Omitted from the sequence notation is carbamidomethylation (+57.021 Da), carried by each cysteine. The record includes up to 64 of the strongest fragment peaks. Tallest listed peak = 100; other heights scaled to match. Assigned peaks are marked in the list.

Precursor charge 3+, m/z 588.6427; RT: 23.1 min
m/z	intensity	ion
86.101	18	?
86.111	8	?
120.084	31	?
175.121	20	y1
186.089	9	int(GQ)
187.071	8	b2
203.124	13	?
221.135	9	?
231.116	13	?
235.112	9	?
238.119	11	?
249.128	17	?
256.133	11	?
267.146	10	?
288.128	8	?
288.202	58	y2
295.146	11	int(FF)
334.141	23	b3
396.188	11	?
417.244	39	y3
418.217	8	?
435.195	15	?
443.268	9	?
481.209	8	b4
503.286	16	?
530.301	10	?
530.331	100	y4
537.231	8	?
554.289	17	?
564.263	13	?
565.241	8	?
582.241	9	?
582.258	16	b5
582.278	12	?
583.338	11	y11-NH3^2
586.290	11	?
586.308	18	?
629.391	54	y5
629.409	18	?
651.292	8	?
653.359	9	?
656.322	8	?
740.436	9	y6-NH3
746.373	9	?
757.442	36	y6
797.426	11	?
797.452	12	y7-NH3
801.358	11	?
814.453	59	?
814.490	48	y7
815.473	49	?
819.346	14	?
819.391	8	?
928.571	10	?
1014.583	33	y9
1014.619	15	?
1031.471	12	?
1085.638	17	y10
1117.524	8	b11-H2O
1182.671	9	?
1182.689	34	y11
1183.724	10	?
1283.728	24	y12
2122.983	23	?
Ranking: {"ADFFTPASLGQVLEIR": "high"}
Modified residues: none; Calculated mass: 1762.9254 Da; Precursor error: -10.8 ppm; Bonds covered: 13 of 15; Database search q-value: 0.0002; Species: Helicobacter pylori; Neutral mass: 1762.906 Da; Order not fixed by the main ion series: A1-D2, S8-L9

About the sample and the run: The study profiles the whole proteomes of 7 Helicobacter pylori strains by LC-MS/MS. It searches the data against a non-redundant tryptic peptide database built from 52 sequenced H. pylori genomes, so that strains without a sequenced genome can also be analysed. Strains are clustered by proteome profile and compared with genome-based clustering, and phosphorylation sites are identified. Conditions of this sample: organism: Helicobacter pylori. The digestion used trypsin.